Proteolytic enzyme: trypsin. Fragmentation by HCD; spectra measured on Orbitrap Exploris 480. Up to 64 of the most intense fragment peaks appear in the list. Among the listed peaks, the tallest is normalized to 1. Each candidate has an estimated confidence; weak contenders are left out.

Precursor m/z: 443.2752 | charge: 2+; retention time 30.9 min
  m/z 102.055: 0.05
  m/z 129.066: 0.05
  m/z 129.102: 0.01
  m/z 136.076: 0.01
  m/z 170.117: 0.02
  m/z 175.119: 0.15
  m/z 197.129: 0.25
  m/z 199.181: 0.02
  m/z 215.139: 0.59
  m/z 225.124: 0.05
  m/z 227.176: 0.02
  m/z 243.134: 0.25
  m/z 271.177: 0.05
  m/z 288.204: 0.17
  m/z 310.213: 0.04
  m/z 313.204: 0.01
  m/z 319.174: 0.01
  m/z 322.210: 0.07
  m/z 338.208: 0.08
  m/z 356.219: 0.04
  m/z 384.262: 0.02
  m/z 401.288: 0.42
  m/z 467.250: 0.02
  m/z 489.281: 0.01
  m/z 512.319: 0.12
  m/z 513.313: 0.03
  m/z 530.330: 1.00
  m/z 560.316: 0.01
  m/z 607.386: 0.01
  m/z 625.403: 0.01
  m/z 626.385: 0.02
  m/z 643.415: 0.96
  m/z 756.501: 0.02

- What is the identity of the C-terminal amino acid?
  Arginine, i.e. R.

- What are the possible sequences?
  EIIEILR (very high)

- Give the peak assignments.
    175.119 y1
  288.204 y2
  401.288 y3
  530.330 y4
  643.415 y5
  322.210 y5(2+)
  756.501 y6
  243.134 b2
  356.219 b3
  271.177 y2-NH3
  384.262 y3-NH3
  512.319 y4-H2O
  625.403 y5-H2O
  626.385 y5-NH3
  313.204 y5-H2O(2+)
  225.124 b2-H2O
  338.208 b3-H2O
  467.250 b4-H2O
  102.055 a1
  215.139 a2
  199.181 int. II-CO
  227.176 int. II

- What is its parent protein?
  2-amino-3-ketobutyrate coenzyme A ligase (kbl, F0RGP3, Cellulophaga lytica), residues 259 to 265; number of other genes with the same peptide: 2.